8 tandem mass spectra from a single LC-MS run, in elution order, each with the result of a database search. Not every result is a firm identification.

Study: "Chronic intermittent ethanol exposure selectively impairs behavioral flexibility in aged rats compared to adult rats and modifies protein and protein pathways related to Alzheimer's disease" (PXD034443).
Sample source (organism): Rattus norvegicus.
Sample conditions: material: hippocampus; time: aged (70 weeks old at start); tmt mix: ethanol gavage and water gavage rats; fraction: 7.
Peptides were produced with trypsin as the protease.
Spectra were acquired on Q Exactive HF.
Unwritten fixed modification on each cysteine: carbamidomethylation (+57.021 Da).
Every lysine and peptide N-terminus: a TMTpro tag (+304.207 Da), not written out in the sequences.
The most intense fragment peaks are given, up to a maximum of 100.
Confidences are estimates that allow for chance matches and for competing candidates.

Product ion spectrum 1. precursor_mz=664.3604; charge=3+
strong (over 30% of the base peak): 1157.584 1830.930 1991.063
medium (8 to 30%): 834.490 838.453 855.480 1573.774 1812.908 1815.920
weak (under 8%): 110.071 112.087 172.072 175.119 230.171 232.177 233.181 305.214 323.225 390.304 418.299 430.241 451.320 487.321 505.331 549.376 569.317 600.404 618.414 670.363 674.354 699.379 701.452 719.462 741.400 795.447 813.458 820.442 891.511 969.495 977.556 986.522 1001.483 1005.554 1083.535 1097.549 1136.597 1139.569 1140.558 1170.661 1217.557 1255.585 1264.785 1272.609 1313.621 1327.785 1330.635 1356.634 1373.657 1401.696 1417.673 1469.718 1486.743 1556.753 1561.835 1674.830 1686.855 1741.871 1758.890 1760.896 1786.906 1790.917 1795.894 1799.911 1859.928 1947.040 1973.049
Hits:
- LSITDGNMPATRPASR (confidence 0.99)
Matched intensity: 58%
Protein's organism: Rattus norvegicus
Neutral mass: 1990.059 Da
Stretches of unproven order: P9-R12, P13-S15
Ion assignments: precursor 1991.063; y11 1157.584; y8-NH3 838.453; y15 1573.774; y8 855.480; b5 834.490; b7 1005.554; y4 430.241; y1 175.119; b3 618.414; b2 505.331; b1 418.299; b6 891.511; y13-NH3 1356.634; y15-NH3 1556.753; y11-NH3 1140.558; y7-NH3 741.400; b4 719.462; y13 1373.657; whole tag 305.214; y9 986.522; y9-NH3 969.495; y12-NH3 1255.585; y6-NH3 670.363; y12 1272.609; y14 1486.743; y11-H2O 1139.569; y10-NH3 1083.535; b8 1136.597; b12 1561.835; a1 390.304; y14-NH3 1469.718; imm. R-NH3 112.087; GN internal 172.072; b3-H2O 600.404; b4-H2O 701.452; a7 977.556; b2-H2O 487.321; y5-NH3 569.317

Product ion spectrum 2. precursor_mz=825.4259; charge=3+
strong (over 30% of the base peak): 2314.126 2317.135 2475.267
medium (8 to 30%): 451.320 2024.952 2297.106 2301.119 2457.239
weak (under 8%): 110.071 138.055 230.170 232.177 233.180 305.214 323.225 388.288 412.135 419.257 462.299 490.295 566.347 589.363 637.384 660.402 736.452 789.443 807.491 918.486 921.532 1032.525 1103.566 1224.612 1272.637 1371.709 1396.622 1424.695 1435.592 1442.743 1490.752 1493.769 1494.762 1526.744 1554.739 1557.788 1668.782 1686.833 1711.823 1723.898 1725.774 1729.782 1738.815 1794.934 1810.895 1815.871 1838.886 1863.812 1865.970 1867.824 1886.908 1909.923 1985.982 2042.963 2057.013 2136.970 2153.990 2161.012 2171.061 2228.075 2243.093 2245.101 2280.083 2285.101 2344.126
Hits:
- NAVAEENAVAEENAVADK, carrying a sodium ion in place of a proton (+21.982 Da) at an undetermined site (confidence 0.90)
Protein's organism: Rattus norvegicus
Neutral mass: 2473.256 Da
Ion assignments: y1 451.320; b14 1738.815; b3 589.363; y3 637.384; y9 1272.637; whole tag 305.214; b2 490.295; b1 419.257; b5 789.443; b8 1103.566; b4 660.402; b11 1424.695; y2 566.347; y4 736.452; y10 1371.709; y11 1442.743; b7 1032.525; y5 807.491; y6 921.532; b6 918.486; a2 462.299

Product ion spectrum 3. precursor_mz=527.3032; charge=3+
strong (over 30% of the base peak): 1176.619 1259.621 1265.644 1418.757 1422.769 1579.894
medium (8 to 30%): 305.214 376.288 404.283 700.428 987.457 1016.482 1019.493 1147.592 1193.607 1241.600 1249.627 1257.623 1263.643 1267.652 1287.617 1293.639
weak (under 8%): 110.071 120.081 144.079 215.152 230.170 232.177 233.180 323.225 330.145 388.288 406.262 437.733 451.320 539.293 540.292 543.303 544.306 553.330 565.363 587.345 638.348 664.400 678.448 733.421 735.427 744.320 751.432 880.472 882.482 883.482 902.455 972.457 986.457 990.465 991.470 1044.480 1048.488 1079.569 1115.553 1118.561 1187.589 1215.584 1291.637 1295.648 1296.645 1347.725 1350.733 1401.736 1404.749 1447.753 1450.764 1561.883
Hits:
- VPYSELGGK + a sodium ion in place of a proton (+21.982 Da) (site open) (confidence 0.40)
Neutral mass: 1578.888 Da
Ion assignments: precursor 1579.894; y8 1176.619; b1 404.283; a1 376.288; whole tag 305.214; y7 2+ 540.292; b4 751.432; y4 678.448; b5 902.455; b3 664.400; y1 451.320; b4-H2O 733.421; y3 565.363; y7 1079.569

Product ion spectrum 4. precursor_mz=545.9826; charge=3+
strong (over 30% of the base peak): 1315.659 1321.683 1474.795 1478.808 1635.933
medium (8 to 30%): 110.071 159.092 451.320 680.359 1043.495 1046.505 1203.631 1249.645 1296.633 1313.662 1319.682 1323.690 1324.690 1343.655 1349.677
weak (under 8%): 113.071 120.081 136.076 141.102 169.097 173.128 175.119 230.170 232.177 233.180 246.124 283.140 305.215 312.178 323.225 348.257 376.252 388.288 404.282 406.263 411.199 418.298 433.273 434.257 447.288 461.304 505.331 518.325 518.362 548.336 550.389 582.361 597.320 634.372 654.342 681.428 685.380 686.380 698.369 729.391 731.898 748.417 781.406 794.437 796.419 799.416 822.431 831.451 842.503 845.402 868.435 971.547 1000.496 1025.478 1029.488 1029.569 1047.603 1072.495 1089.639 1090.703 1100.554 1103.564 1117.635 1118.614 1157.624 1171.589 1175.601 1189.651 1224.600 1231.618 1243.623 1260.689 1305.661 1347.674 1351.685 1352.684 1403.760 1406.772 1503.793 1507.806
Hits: unknown
Neutral mass: 1634.926 Da

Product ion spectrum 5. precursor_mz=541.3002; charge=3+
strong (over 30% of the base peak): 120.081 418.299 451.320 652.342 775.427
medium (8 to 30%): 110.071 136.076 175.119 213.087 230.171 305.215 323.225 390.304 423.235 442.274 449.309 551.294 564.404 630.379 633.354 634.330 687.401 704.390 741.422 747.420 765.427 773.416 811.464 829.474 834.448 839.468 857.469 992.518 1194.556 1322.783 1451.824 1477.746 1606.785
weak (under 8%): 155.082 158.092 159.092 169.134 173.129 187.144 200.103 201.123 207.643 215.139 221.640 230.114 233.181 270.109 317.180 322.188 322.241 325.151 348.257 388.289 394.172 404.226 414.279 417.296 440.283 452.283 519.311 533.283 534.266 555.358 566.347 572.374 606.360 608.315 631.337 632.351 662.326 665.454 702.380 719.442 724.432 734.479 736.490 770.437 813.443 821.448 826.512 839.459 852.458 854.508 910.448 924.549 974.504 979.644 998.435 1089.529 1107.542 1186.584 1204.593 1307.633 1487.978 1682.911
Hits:
- LPDGT(-18.01)SLTQTFR (confidence 0.65)
- LPDGTS(-18.01)LTQTFR (confidence 0.25)
The site of the modification is ambiguous.
Protein's organism: Rattus norvegicus
Neutral mass: 1620.879 Da
Ion assignments (top candidate): b1 418.299; y5 652.342; imm. F 120.081; y7-H2O 834.448; whole tag 305.215; b3 630.379; y1 175.119; y6 765.427; a1 390.304; a6 829.474; y4 551.294; y6-H2O 747.420; b4 687.401; y3 423.235; y5-H2O 634.330; b6 857.469; PD internal 213.087; y9 992.518; y4-NH3 534.266; y10 1107.542; y4-H2O 533.283; b6-H2O 839.459; b5 770.437; y2 322.188; y11 1204.593; y1-NH3 158.092; y7 852.458; LT-CO internal 187.144; SL-CO internal 173.129; y9-H2O 974.504; PDG internal 270.109; TQ internal 230.114; y10-H2O 1089.529; LT internal 215.139; SL internal 201.123; y11-H2O 1186.584

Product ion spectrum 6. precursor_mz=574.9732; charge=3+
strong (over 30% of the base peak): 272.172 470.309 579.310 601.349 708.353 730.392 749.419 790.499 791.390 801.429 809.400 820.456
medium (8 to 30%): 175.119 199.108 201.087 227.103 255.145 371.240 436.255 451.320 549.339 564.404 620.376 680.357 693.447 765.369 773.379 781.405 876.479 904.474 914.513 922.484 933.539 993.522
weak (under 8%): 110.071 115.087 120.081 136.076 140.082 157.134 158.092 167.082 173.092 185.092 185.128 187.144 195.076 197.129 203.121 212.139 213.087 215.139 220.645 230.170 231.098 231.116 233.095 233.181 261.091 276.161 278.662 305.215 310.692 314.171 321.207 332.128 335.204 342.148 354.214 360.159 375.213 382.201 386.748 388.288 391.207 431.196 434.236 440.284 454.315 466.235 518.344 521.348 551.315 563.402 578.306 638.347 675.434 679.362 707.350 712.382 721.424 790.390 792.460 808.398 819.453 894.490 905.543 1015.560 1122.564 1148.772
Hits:
- Q(-17.03)YETLAEMVVPR (confidence 0.75)
Neutral mass: 1721.898 Da
Ion assignments: b4 809.400; y7 801.429; b4-H2O 791.390; y6 730.392; y5 601.349; b2 579.310; b3 708.353; y4 470.309; y2 272.172; y2-NH3 255.145; b5 922.484; y3 371.240; a4 781.405; AE internal 201.087; y8 914.513; b5-H2O 904.474; a3 680.357; y1 175.119; b6 993.522; a2 551.315; a5 894.490; ET-H2O internal 213.087; y6-H2O 712.382; b7 1122.564; AEM internal 332.128; TL-CO internal 187.144; AE-CO internal 173.092; AEMV internal 431.196; whole tag 305.215; EM internal 261.091; MV internal 231.116; EMV internal 360.159; y3-NH3 354.214; LA internal 185.128; MV-CO internal 203.121; LA-CO internal 157.134; y9 1015.560; TL internal 215.139; EMV-H2O internal 342.148; imm. Y 136.076; EM-CO internal 233.095; y1-NH3 158.092; LAE internal 314.171; VP internal 197.129; ET internal 231.098

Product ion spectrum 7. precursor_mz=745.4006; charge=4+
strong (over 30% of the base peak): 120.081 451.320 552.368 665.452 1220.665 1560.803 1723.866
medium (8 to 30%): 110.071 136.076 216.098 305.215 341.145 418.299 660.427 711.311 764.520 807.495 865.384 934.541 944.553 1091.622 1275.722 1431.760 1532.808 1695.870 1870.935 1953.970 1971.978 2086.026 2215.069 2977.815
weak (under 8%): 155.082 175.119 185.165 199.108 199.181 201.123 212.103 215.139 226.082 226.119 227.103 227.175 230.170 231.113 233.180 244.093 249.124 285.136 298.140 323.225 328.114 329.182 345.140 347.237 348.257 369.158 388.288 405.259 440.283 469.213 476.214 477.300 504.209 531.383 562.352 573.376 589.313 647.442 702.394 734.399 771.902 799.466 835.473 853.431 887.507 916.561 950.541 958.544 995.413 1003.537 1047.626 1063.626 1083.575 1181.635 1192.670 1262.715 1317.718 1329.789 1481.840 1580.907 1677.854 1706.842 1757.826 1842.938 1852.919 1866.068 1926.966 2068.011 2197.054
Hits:
- ILEFHFEPNEYFTNEVLTK (confidence 0.99)
Matched intensity: 78%
Protein's organism: Rattus norvegicus
Neutral mass: 2977.573 Da
Stretches of unproven order: none
Ion assignments: b10 1560.803; b7 1220.665; b11 1723.866; y2 552.368; y3 665.452; imm. F 120.081; y1 451.320; b5 944.553; b15 2215.069; b12 1870.935; imm. Y 136.076; b9 1431.760; a11 1695.870; b6 1091.622; b13-H2O 1953.970; b1 418.299; b4 807.495; imm. H 110.071; whole tag 305.215; a10 1532.808; y4 764.520; b3 660.427; TN internal 216.098; EPN internal 341.145; b14 2086.026; b13 1971.978; a12 1842.938; NE internal 244.093; PNEY internal 504.209; b14-H2O 2068.011; y3-H2O 647.442; a7 1192.670; TNE internal 345.140; b15-H2O 2197.054; a5 916.561; b11-NH3 1706.842; NE-H2O internal 226.082; b8 1317.718; PN internal 212.103; EP internal 227.103; a6 1063.626; EP-CO internal 199.108; FT internal 249.124; FT-H2O internal 231.113; b11-H2O 2+ 853.431; b10-H2O 2+ 771.902; b12-H2O 1852.919; FH internal 285.136; LT internal 215.139; b2 531.383

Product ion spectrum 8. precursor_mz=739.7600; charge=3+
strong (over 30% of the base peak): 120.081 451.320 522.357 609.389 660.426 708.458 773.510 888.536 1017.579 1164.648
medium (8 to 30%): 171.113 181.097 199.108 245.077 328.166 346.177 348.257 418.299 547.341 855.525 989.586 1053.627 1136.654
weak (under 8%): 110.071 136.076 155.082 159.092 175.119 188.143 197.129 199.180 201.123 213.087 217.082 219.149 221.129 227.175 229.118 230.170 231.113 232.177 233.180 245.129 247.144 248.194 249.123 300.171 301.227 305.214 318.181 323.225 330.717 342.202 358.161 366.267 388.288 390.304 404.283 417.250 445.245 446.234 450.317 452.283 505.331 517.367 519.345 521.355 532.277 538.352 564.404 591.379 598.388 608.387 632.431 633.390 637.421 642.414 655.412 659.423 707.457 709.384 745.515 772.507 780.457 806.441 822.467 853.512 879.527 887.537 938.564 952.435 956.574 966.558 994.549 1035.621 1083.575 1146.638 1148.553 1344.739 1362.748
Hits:
- IEIIDEFPTFVSAK (confidence 0.99)
Matched intensity: 86%
Protein's organism: Rattus norvegicus
Neutral mass: 2216.258 Da
Stretches of unproven order: none
Ion assignments: b6 1017.579; y3 609.389; imm. F 120.081; b5 888.536; b7 1164.648; b3 660.426; y1 451.320; b4 773.510; y4 708.458; y2 522.357; b2 547.341; PT-H2O internal 181.097; y7 1053.627; FPT-H2O internal 328.166; y5 855.525; a7 1136.654; PT internal 199.108; b1 418.299; DE internal 245.077; FPT internal 346.177; PT-CO internal 171.113; a6 989.586; y6 956.574; whole tag 305.214; ID internal 229.118; FV-CO internal 219.149; b9-H2O 1344.739; b7-H2O 1146.638; a3 632.431; TF-H2O internal 231.113; IID internal 342.202; y3-H2O 591.379; a1 390.304; II internal 227.175; IDE internal 358.161; PTFV internal 445.245; TF internal 249.123; II-CO internal 199.180; y7-H2O 1035.621; a2 519.345; TF-CO internal 221.129; FV internal 247.144; y6-H2O 938.564; DE-CO internal 217.082; b3-H2O 642.414; b9 1362.748; PTFVS internal 532.277; y2-NH3 505.331; ID-CO internal 201.123; a4 745.515; FP internal 245.129